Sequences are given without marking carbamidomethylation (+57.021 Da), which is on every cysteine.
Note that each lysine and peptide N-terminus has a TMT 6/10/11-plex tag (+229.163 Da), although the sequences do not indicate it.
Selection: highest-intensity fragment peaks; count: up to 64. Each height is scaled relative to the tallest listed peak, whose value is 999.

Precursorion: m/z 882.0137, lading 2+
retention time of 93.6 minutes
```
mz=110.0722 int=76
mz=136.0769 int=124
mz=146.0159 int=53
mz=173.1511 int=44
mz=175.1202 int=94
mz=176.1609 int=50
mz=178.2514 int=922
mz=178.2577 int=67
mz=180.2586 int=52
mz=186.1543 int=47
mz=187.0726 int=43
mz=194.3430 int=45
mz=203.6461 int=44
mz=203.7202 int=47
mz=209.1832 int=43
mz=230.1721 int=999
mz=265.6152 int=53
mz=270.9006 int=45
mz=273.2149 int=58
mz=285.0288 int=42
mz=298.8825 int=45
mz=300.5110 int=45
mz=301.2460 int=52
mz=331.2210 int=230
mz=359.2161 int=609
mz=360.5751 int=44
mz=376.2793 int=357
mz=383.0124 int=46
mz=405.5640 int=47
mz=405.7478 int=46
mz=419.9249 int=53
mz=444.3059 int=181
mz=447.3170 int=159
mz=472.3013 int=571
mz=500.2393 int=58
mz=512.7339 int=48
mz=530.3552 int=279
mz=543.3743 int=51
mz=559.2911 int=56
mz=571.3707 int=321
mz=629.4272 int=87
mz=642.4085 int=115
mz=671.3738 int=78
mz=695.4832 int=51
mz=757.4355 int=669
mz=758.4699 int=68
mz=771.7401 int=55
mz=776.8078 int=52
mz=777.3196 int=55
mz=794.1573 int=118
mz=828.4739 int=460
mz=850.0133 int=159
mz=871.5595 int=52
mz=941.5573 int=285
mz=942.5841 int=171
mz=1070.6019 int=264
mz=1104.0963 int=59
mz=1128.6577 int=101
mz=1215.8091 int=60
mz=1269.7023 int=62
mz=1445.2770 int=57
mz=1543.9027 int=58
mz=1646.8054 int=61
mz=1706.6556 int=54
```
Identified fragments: internal AD (187.0726); intact tag (230.1721); a1 (331.2210); b1 (359.2161); y1 (376.2793); a2 (444.3059); y2 (447.3170); b2 (472.3013); y3-CH4SO (530.3552); a3 (543.3743); b3 (571.3707); y4-CH4SO (629.4272); b4 (642.4085); b5 (757.4355); y5-CH4SO (758.4699); b6 (828.4739); precursor-CH4SO 2+ (850.0133); b7 (941.5573); y7-CH4SO (942.5841); b8 (1070.6019); y9-CH4SO (1128.6577)
Likeliest peptide: EIVADAIEVM(ox)AK - 0.99
Mods: oxidation on M10
Theoretical neutral mass: 1761.9952 Da
Explained intensity: 65%
Bonds covered: 10 of 11
Measured neutral mass: 1762.013 Da

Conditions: The sample comes from Desulfitobacterium hafniense DCB-2. Sample details: strain: DCB-2; material: cells; extract: OFF-Gel peptide fraction; fraction: 01. Enzyme used for proteolysis: trypsin. Tandem mass spectra were obtained on Orbitrap Fusion Lumos by means of HCD fragmentation.